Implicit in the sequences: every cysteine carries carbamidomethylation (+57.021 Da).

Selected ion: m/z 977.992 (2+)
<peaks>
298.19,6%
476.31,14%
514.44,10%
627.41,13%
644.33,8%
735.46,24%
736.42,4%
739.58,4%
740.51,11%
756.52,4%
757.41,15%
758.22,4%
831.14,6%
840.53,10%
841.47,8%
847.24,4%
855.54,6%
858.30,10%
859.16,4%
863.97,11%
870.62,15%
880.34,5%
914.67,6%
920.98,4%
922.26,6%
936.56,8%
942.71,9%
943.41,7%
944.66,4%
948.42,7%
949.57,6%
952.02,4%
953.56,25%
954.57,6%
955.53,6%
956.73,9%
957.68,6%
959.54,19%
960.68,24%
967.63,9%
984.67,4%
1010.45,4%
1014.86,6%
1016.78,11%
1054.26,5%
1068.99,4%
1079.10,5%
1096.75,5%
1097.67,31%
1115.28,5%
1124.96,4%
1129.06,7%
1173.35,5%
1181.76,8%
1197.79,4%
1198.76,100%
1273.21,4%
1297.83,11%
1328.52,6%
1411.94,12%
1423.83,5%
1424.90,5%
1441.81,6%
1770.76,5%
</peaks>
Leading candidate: IDWENVTINNEITDIR[+10.0083]
Confidence: secure, 99%
Modifications: a heavy SILAC label on R16
Formula: C78[13C]6H133N19[15N]4O30
Share of listed intensity explained: 52%
Bonds covered: 11 of 15
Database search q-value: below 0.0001
Protein's organism: Staphylococcus aureus
Measured neutral mass: 1953.969 Da
Labelled peaks: y2+ 298.19, y4+ 514.44, y5+ 627.41, b6-NH3+ 740.51, y6+ 756.52, b6+ 757.41, b6+ iso1 758.22, b7-H2O+ 840.53, b7+ 858.30, b7+ iso1 859.16, y14++ 863.97, y7+ 870.62, b8-H2O+ 953.56, y8-NH3+ 967.63, y8+ 984.67, y9+ 1097.67, y10+ 1198.76, y11+ 1297.83, y12+ 1411.94, b12-H2O+ 1423.83, b12-NH3+ 1424.90, b12+ 1441.81

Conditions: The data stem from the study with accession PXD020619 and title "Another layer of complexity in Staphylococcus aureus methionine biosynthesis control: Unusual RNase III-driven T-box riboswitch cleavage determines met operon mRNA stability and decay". Species of origin: Staphylococcus aureus subsp. aureus str. Newman. The enzyme used for digestion was trypsin. The fragments were produced by CID. Low-resolution MS/MS; allow 0.5 m/z on fragment masses.